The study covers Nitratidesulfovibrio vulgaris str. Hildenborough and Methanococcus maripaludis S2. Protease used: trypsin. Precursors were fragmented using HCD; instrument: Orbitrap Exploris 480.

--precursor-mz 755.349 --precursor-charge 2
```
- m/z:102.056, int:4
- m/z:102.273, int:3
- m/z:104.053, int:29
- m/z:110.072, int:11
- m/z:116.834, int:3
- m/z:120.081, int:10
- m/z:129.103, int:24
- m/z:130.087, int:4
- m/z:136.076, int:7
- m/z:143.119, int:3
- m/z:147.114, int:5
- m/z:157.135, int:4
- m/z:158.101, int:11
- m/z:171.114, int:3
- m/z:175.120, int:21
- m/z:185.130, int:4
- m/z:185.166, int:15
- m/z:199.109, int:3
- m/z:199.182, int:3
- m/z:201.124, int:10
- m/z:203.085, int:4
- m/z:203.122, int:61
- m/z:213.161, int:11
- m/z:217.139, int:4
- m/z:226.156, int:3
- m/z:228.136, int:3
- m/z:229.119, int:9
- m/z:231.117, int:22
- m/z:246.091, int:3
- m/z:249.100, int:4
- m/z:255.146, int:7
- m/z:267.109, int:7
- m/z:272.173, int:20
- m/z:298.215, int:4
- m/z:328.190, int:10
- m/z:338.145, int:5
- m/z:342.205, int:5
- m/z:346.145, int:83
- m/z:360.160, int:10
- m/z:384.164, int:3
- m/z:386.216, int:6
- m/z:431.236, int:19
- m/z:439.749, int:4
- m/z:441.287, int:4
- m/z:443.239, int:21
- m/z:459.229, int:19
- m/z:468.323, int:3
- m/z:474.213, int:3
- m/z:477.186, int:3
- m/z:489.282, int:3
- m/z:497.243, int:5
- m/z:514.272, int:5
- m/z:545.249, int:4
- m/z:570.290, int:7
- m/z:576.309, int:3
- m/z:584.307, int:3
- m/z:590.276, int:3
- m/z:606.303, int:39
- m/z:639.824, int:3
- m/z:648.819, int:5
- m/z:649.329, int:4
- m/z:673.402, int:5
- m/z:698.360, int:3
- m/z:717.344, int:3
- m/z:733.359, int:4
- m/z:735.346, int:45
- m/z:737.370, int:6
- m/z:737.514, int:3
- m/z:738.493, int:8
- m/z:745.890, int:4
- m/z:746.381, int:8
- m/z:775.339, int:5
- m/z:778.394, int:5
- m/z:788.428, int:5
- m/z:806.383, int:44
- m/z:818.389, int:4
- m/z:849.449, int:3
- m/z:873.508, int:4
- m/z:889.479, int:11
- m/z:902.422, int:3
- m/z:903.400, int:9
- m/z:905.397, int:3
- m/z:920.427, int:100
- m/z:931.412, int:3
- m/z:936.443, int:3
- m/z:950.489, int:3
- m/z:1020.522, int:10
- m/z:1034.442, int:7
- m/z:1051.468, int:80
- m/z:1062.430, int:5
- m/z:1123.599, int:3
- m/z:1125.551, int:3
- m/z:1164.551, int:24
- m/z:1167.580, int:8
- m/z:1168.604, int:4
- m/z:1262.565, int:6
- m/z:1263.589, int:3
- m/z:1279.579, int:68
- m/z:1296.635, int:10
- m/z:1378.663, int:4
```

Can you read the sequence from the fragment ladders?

Taking the precursor at m/z 755.349 with its charge of 2+, we get a neutral mass of 1508.683 Da.

Reading the y ions from the C-terminus, with water plus a proton (19.018) as the start:
y1 175.120: +156.102 = R
y2 272.173: +97.053 = P
y3 386.216: +114.043 = N
y4 443.239: +57.023 = G
y5 606.303: +163.064 = Y
y6 735.346: +129.043 = E
y7 806.383: +71.037 = A
y8 920.427: +114.044 = N
y9 1051.468: +131.041 = M
y10 1164.551: +113.083 = L/I
y11 1279.579: +115.028 = D
Gap from the last y ion to MH+: 230.11 = possibly M + V (order not shown)

b-ion ladder, read starting at the N-terminus, from a single proton (1.007):
b2 231.117: +230.110 = possibly E + T, or M + V (order not shown)
b3 346.145: +115.028 = D
b4 459.229: +113.084 = L/I
b5 590.276: +131.047 = M

The steps fix [230.110 Da]DLMNAEYGNPR, where a mass stands for residues that they leave open. Read L as L or I.

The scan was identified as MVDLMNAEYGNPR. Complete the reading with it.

MV weighs 230.109, for the gap of 230.110.
Peptide mass: 1508.675 Da (calculated).

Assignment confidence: 99%
Peak identities:
102.056: imm. E
104.053: imm. M
136.076: imm. Y
175.120: y1
201.124: int(DL-CO)
203.122: a2
229.119: int(DL)
231.117: b2
246.091: int(MN)
255.146: y2-NH3
272.173: y2
328.190: int(VDL)
346.145: b3
360.160: int(DLM)
386.216: y3
431.236: a4
443.239: y4
459.229: b4
590.276: b5
606.303: y5
735.346: y6
806.383: y7
902.422: y8-H2O
903.400: y8-NH3
920.427: y8
1034.442: y9-NH3
1051.468: y9
1164.551: y10
1262.565: y11-NH3
1279.579: y11